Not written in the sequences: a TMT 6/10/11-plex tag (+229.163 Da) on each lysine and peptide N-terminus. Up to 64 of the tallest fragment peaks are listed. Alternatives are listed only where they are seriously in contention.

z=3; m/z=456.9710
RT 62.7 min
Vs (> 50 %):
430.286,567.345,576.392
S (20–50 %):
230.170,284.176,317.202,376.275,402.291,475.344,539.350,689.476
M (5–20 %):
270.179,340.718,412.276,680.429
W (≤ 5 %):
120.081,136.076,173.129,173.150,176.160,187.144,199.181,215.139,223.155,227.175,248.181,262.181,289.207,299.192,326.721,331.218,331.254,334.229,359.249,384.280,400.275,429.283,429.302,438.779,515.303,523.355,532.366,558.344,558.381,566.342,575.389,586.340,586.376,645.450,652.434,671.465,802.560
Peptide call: SIHILTVK
Confidence in the match: 99%
Share of listed intensity explained: 90%
Bonds covered: 7 of 7
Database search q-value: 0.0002
Measured neutral mass: 1367.891 Da
Stretches of unproven order: none
Peak annotations:
187.14  LT-CO internal
199.18  IL-CO internal
215.14  LT internal
227.18  IL internal
230.17  cleaved tag
284.18  b3^2
289.21  a1
317.20  b1
340.72  b4^2
359.25  y1-NH3
376.28  y1
402.29  a2
412.28  b2-H2O
430.29  b2
438.78  b6-H2O^2
475.34  y2
539.35  a3
558.38  y3-H2O
567.35  b3
576.39  y3
652.43  a4
671.47  y4-H2O
680.43  b4
689.48  y4
802.56  y5

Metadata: Organism: Drosophila melanogaster. The sample: run type: fraction series; strain: w1118; material: thorax (skeletal muscle), male; mixed conditions: age 1 week and 8 weeks; fraction: 13. The protease here was trypsin. Spectra were recorded on Orbitrap Fusion using HCD fragmentation.